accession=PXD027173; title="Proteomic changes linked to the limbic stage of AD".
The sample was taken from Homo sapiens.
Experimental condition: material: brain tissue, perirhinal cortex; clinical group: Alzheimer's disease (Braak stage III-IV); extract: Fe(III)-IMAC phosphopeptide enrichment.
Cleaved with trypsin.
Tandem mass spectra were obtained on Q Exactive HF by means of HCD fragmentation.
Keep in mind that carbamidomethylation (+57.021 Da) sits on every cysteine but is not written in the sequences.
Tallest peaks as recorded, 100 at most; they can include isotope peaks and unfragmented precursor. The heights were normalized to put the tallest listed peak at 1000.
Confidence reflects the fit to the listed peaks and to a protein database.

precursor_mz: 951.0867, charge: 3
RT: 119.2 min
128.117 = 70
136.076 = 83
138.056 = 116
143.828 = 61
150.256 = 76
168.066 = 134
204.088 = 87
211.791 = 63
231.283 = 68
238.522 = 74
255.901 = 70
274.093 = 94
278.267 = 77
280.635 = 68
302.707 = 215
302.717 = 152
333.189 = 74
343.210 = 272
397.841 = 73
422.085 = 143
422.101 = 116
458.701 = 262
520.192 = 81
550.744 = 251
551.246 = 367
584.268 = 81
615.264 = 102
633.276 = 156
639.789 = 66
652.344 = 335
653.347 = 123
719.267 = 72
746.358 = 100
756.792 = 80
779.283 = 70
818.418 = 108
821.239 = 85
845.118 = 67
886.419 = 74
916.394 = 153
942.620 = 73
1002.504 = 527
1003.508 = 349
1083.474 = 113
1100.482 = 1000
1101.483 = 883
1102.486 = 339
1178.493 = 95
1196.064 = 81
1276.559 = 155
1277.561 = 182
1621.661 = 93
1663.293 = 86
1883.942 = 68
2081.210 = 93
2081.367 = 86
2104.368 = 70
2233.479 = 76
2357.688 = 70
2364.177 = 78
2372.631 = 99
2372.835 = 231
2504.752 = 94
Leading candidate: SESSELLDSNDVMGSSIPSPS[Phospho]PPDPAR
ID confidence: high
Calculated monoisotopic mass: 2850.2267 Da; Share of listed intensity explained: 56%; Cleavages seen: 8 of 26; Precursor neutral mass: 2850.238 Da; Order taken from the database: S1-E5, D8-V12, M13-I17, P18-S19, P20-S21, P22-D24, P25-R27
Annotated peaks: y3 +PAR (343.21), y6 +PPD (652.34), y8 +PS[Phospho] (916.39), y8^2+ (458.70), y10 +PS (1100.48), y10^2+ (550.74), b5 (520.19), b6 +L (633.28), b7 +L (746.36), b12 (1276.56), y8-H3PO4 (818.42), y10-H3PO4 (1002.50), b6-H2O (615.26), b16-NH3 (1621.66), y6 13C (653.35), y10-H3PO4 13C (1003.51), y10 13C (1101.48), y10 13C2 (1102.49), b12 13C (1277.56)